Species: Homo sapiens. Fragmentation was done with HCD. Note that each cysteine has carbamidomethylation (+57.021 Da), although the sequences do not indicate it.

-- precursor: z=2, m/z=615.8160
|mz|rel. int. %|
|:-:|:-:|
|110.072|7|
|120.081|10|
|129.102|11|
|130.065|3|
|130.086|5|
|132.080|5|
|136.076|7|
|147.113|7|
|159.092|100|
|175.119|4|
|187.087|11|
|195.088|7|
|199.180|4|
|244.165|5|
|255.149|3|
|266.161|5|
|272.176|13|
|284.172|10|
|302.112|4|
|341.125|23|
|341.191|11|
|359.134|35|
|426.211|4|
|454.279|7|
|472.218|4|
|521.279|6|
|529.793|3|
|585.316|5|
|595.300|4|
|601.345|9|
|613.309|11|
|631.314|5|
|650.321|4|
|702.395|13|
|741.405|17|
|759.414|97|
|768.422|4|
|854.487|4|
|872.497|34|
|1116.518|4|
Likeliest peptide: GDWIGTFLGHK [very strong, 99%]
Modifications: none
Elemental formula: C58H83N15O15
Taxon: Homo sapiens
Residues whose order the peaks leave open: G1-D2
Ion assignments: {"110.072": "imm(H)", "120.081": "imm(F)", "129.102": "y1-H2O", "130.086": "y1-NH3", "147.113": "y1", "159.092": "imm(W)", "195.088": "int. GH", "266.161": "y2-H2O", "284.172": "y2", "302.112": "int. DW", "341.125": "b3-H2O", "341.191": "y3", "359.134": "b3", "454.279": "y4", "472.218": "b4", "521.279": "y9-NH3++", "529.793": "y9++", "601.345": "y5", "702.395": "y6", "741.405": "y7-H2O", "759.414": "y7", "854.487": "y8-H2O", "872.497": "y8"}